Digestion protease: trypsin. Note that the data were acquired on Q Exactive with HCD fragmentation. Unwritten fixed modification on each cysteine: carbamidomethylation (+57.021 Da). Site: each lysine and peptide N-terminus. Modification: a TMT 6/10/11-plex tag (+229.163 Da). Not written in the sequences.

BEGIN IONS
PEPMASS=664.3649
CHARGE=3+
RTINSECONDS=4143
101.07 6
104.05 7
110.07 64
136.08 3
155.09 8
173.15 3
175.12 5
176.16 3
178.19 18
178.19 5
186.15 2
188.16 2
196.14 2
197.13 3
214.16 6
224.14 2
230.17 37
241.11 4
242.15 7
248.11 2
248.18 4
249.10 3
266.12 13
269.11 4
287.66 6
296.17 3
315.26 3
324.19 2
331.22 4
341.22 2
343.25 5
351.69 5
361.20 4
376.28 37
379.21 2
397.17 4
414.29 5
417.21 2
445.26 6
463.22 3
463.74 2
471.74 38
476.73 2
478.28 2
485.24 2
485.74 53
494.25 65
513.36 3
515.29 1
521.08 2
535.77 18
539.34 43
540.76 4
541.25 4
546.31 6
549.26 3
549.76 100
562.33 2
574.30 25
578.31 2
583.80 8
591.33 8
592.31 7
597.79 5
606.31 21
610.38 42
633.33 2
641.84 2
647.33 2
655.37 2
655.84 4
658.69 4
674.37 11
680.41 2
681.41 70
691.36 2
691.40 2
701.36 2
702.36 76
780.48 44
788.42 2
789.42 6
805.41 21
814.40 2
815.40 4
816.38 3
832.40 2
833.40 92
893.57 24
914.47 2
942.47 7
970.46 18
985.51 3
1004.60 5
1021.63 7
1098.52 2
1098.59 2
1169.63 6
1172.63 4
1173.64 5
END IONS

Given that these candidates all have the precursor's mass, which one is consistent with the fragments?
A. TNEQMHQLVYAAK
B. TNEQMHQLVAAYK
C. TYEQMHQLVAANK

The answer is B. For the b and y ions, the match counts are 16 for A, 19 for B and 2 for C.

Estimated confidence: near certain
Assignments:
101.07,immonium Q
104.05,immonium M
110.07,immonium H
136.08,immonium Y
214.16,QL-CO internal
230.17,tag ion
241.11,MH-CO internal
242.15,QL internal
266.12,HQ internal
269.11,MH internal
331.22,b1
341.22,QLV internal
376.28,y1
379.21,HQL internal
397.17,QMH internal
445.26,b2
476.73,b6-H2O²⁺
478.28,HQLV internal
485.74,b6²⁺
539.34,y2
540.76,b7-H2O²⁺
541.25,b7-NH3²⁺
546.31,a3
549.76,b7²⁺
574.30,b3
597.79,b8-NH3²⁺
606.31,b8²⁺
610.38,y3
647.33,b9-NH3²⁺
655.84,b9²⁺
658.69,prec-NH3³⁺
674.37,a4
681.41,y4
691.36,b10²⁺
702.36,b4
780.48,y5
805.41,a5
815.40,b5-H2O
816.38,b5-NH3
833.40,b5
893.57,y6
942.47,a6
970.46,b6
1004.60,y7-NH3
1021.63,y7
1098.52,b7